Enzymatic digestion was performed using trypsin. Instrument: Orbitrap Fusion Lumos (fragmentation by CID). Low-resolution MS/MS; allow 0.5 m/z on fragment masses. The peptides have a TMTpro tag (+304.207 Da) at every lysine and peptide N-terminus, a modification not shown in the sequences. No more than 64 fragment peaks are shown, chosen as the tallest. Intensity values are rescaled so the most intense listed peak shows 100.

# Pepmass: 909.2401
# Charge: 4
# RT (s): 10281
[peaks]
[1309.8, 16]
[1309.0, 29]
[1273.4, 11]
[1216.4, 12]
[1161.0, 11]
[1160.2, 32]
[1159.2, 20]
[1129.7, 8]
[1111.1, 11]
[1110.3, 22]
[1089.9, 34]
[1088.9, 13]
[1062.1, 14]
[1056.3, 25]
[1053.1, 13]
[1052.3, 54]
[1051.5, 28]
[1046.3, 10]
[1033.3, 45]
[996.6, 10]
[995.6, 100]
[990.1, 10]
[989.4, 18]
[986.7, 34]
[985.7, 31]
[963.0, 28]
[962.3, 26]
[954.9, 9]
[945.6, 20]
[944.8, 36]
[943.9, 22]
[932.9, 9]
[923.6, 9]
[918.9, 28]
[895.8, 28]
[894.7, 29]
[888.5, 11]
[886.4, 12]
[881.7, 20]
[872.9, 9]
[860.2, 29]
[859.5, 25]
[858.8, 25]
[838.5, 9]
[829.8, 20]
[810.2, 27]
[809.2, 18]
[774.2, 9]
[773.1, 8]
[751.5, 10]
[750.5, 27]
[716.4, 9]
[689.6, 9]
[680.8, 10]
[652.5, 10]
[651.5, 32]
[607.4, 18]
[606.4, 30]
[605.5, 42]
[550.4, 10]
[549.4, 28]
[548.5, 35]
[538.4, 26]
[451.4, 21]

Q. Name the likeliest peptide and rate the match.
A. {"IMPLEDMNEFTTHILEVINAHMVLSK": "very strong, 99%"}

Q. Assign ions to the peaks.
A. y1 at 451.4, y2 at 538.4, y3 at 651.5, y3 iso1 at 652.5, y4 at 750.5, y4 iso1 at 751.5, y11^2 at 773.1, y5 at 881.7, b5 at 888.5, b13-H2O^2 at 923.6, y14^2 at 954.9, b23^3 at 995.6, b24^3 at 1033.3, y7 at 1089.9, b16^2 at 1110.3, b18^2 at 1216.4, b19^2 at 1273.4, b20^2 at 1309.0

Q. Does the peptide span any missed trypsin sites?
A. Count: 0.

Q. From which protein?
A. Replication protein A 32 kDa subunit (RPA2, P15927), residues 146 to 171.

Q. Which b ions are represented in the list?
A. b5, b16, b18, b19, b20, b23 and b24.

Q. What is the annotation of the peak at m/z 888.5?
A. At m/z 888.5 the ion is b5, which denotes the first 5 residues (IMPLE), charge 1+.